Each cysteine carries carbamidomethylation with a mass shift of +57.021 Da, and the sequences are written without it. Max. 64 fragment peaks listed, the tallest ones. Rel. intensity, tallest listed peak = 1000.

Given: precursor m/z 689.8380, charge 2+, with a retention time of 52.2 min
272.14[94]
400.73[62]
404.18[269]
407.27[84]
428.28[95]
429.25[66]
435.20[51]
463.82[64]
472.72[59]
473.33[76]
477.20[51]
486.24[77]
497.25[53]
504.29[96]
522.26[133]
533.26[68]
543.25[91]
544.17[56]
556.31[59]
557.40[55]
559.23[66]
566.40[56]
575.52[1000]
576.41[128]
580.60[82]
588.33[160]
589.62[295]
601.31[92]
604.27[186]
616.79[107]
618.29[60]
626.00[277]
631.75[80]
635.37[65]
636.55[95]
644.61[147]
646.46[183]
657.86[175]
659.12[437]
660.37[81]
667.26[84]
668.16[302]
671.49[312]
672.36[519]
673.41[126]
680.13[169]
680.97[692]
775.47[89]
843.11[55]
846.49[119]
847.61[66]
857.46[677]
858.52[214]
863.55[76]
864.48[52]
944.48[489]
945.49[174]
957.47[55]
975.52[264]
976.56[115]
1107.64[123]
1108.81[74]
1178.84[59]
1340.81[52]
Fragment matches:
- 404.18: y(3)
- 533.26: y(4)
- 604.27: y(5)
- 857.46: y(8)
- 944.48: y(9)
- 472.72: y(9)^2
- 1107.64: y(10)
- 646.46: y(12)^2
- 272.14: b(3)
- 435.20: b(4)
- 522.26: b(5)
- 775.47: b(8)
- 846.49: b(9)
- 975.52: b(10)
- 463.82: y(9)-H2O^2
- 504.29: b(5)-H2O
- 601.31: b(6)-H2O
- 957.47: b(10)-H2O
- 407.27: a(4)
- 680.97: p-H2O^2
- 847.61: b(9)+i
- 858.52: y(8)+i
- 945.49: y(9)+i
- 976.56: b(10)+i
- 1108.81: y(10)+i
Candidate: SLAYSPGVAEPCK
Reliability: very high, 99%
PTMs: only the fixed ones
Molecular formula: C60H95N15O20S
Monoisotopic mass: 1377.6599 Da
Cleavages seen: 7 of 12
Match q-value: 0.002
From protein: Malate dehydrogenase (Oxaloacetate-decarboxylating) (HNR31_000546, A0A7V9Z4C8)
Residues: 34-46
Neutral mass: 1377.661 Da
Specificity: one end was not made by the enzyme

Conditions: Sampled organism(s): Thermaerobacillus caldiproteolyticus. The sample: strain: 1A02591; material: culture supernatant (secretome); medium: casein medium (0.3% casein, 0.2% yeast extract, artificial seawater, pH 7.5); time: 12 h growth at 55°C; extract: TCA/acetone precipitated proteins, trypsin digest; genome: JAEILW000000000. The proteins were cleaved with trypsin. Spectra from LTQ Orbitrap Elite, fragmentation method CID. Expect fragment mass errors of up to 0.5 m/z.